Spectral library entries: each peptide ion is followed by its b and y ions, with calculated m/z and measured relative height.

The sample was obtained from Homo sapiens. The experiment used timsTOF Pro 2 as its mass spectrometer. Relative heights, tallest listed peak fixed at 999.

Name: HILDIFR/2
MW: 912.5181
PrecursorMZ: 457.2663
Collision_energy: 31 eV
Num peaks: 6
322.19 520 y2
435.27 455 y3
479.26 488 b4
550.30 335 y4
663.38 999 y5
776.47 274 y6

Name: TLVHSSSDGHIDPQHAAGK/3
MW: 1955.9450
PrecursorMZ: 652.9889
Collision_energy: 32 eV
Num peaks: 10
483.27 282 y5
537.28 592 y10^2
565.79 500 y11^2
625.29 467 b12^2
708.38 423 y7
753.85 652 y15^2
822.38 999 y16^2
823.41 755 y8
877.42 369 b17^2
936.49 896 y9

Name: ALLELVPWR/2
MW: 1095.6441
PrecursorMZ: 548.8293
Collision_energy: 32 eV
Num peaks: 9
185.13 451 b2
298.21 420 b3
427.26 232 b4
458.25 947 y3
557.32 253 y4
670.40 895 y5
799.45 839 y6
912.53 999 y7
1025.61 166 y8

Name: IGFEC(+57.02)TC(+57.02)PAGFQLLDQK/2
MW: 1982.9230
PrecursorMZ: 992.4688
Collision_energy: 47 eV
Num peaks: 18
318.18 936 b3
390.20 999 y3
447.22 594 b4
503.28 491 y4
607.25 577 b5
616.37 411 y5
744.43 594 y6
868.33 805 b7
891.49 394 y7
948.51 445 y8
1019.55 263 y9
1093.44 594 b10
1116.60 348 y10
1240.51 662 b11
1276.64 308 y11
1368.57 594 b12
1377.68 274 y12
1537.71 565 y13

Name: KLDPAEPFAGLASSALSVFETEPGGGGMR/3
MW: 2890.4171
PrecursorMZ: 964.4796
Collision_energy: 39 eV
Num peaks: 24
357.21 381 b3
513.77 659 b10^2
534.25 390 y6
631.30 849 y7
649.34 999 b13^2
654.35 572 b6
692.86 677 b14^2
760.34 400 y8
784.92 468 b16^2
828.44 963 b17^2
861.39 404 y9
877.97 490 b18^2
898.47 400 b8
951.50 304 b19^2
969.50 340 b9
990.43 268 y10
1016.03 395 b20^2
1026.53 522 b10
1131.07 577 b22^2
1137.50 336 y11
1236.57 386 y12
1268.11 486 y26^2
1297.68 395 b13
1323.60 395 y13

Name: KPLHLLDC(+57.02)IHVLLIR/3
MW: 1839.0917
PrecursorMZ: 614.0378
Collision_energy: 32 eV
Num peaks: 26
288.20 368 y2
339.24 419 b3
375.75 456 y6^2
401.29 532 y3
476.30 219 b4
489.27 357 b8^2
512.31 689 y8^2
514.37 638 y4
589.38 328 b5
613.44 671 y5
614.34 999 b10^2
626.37 430 y10^2
663.87 543 b11^2
682.91 346 y11^2
702.47 306 b6
750.50 671 y6
751.44 408 y12^2
807.98 303 y13^2
817.49 270 b7
856.51 36 y14^2
977.52 551 b8
1023.61 233 y8
1090.61 179 b9
1138.64 150 y9
1251.72 233 y10
1364.81 255 y11

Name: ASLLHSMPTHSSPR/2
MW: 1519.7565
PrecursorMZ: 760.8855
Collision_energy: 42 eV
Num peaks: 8
272.17 660 y2
385.24 480 b4
522.30 999 b5
583.29 293 y5
781.40 440 y7
912.44 135 y8
999.47 406 y9
1136.53 288 y10

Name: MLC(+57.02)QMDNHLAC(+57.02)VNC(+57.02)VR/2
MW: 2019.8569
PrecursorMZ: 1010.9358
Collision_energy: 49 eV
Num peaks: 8
434.22 980 y3
548.26 953 y4
647.33 999 y5
664.26 879 b5
779.29 657 b6
991.48 583 y8
1143.47 629 b9
1242.58 416 y10

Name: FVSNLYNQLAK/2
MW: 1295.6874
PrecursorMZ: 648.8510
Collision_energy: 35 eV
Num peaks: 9
331.23 558 y3
448.22 558 b4
561.30 627 b5
573.34 953 y5
736.40 999 y6
849.48 844 y7
963.53 596 y8
1050.56 875 y9
1149.63 689 y10

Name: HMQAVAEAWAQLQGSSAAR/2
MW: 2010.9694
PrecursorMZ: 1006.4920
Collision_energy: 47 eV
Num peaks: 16
269.11 350 b2
397.17 549 b3
468.20 709 b4
491.26 719 y5
548.28 939 y6
567.27 999 b5
767.35 480 b7
789.42 959 y8
917.48 839 y9
988.52 809 y10
1024.47 509 b9
1095.50 829 b10
1174.60 879 y11
1223.56 120 b11
1245.63 819 y12
1336.65 939 b12

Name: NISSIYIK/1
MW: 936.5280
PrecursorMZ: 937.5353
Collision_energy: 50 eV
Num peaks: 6
402.20 684 b4
423.26 903 y3
515.28 540 b5
536.34 438 y4
623.38 753 y5
791.43 999 b7

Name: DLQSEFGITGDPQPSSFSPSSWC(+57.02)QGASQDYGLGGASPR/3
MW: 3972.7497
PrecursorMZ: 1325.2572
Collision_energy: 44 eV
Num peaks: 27
357.18 746 b3
359.20 765 y3
487.26 919 y5
544.28 308 y6
573.25 487 b5
714.39 524 y8
720.32 364 b6
732.35 407 y15^2
777.34 370 b7
812.36 561 y16^2
877.45 345 y9
890.43 413 b8
991.47 654 b9
1040.96 142 y20^2
1084.48 734 y21^2
1158.01 641 y22^2
1163.52 537 b11
1201.53 321 y23^2
1207.57 401 y12
1278.61 210 y13
1293.57 567 y25^2
1335.63 284 y14
1388.63 364 b13
1463.69 271 y15
1492.15 506 y29^2
1542.67 684 y30^2
1627.73 999 y32^2

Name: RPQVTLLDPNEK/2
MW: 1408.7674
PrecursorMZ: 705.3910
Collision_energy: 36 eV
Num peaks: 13
254.16 244 b2
276.16 126 y2
481.29 246 b4
487.25 637 y4
582.34 186 b5
602.28 430 y5
695.42 121 b6
715.36 142 y6
808.50 118 b7
923.53 999 b8
1134.63 191 b10
1253.67 144 y11
1263.67 207 b11